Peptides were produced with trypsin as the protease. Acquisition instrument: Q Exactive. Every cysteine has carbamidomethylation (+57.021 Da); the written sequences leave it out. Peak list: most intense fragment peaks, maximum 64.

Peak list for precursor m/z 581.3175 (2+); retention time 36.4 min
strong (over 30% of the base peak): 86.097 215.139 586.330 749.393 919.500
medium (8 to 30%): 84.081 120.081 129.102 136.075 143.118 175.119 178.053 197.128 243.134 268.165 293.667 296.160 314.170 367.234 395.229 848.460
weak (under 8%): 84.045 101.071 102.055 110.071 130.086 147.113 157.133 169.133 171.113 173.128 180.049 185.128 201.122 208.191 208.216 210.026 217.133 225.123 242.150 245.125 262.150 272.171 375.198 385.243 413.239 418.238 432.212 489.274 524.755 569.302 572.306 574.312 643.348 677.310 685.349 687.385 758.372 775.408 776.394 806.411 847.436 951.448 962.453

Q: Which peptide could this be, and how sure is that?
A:
1. ELAVYPAGVSR (near certain)

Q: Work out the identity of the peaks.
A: immonium E-18 84.045; immonium L/I 86.097; a1 102.055; immonium Y 136.075; int. AV-28 143.118; int. LA-28 157.133; int. AV 171.113; y1 175.119; int. LA 185.128; a2 215.139; b2-18 225.123; b2 243.134; y2-17 245.125; y2 262.150; y6^2 293.667; b3-18 296.160; b3 314.170; y7^2 375.198; a4 385.243; b4-18 395.229; b4 413.239; y4 418.238; y5 489.274; y6-17 569.302; precursor-18^2 572.306; y6 586.330; y7 749.393; y8 848.460; y9 919.500

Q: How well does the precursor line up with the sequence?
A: Against the calculated m/z of 581.3168, the error is +1.3 ppm.

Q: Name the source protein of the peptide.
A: Glycine dehydrogenase (decarboxylating) (gcvP, A0A9R0NTK0), residues 887 to 897.